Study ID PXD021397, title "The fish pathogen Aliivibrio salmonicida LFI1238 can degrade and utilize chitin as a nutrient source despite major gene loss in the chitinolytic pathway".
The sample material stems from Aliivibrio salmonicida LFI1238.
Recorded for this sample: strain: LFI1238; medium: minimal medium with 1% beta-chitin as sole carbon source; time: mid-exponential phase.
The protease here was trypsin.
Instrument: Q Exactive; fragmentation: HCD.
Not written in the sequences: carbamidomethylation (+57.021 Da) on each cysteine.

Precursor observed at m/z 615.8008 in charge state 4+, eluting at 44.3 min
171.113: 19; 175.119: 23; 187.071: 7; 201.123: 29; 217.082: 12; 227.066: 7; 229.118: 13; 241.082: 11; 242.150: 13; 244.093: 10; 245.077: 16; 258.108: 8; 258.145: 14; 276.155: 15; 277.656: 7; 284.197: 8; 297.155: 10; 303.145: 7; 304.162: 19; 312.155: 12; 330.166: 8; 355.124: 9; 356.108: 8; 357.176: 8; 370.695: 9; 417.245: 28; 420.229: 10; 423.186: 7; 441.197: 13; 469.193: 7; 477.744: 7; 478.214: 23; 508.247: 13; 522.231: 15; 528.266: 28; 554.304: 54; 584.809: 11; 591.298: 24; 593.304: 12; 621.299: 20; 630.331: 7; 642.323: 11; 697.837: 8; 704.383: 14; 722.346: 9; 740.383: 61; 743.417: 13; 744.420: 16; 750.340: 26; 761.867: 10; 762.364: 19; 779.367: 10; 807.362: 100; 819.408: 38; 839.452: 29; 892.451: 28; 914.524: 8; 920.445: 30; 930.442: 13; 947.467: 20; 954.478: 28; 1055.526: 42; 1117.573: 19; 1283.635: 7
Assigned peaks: int(GL) 171.113; y1 175.119; int(EG) 187.071; int(VE-CO) 201.123; int(TD) 217.082; int(ED-H2O) 227.066; int(VE) 229.118; int(LQ) 242.150; int(ED) 245.077; int(QE) 258.108; y4^2 277.656; b2-NH3 303.145; y2 304.162; int(DIT-H2O) 312.155; int(DIT) 330.166; y5^2 370.695; y3 417.245; y6^2 420.229; y7^2 477.744; b4 522.231; y8^2 528.266; y4 554.304; y9^2 584.809; a5 593.304; b5 621.299; y10^2 642.323; y11-H2O^2 697.837; a6 722.346; y5 740.383; b6 750.340; y12-H2O^2 761.867; y12-NH3^2 762.364; a7 779.367; b7 807.362; y6 839.452; a8 892.451; b8 920.445; y7 954.478; y8 1055.526; y10 1283.635
Peptide call: YRDSVEGLQEDITDVWHLER
Confidence: 99%
Monoisotopic mass: 2459.1717 Da; Mass error: +1.0 ppm; Share of listed intensity explained: 71%; Precursor neutral mass: 2459.174 Da; Order taken from the database: Y1-S4, Q9-E10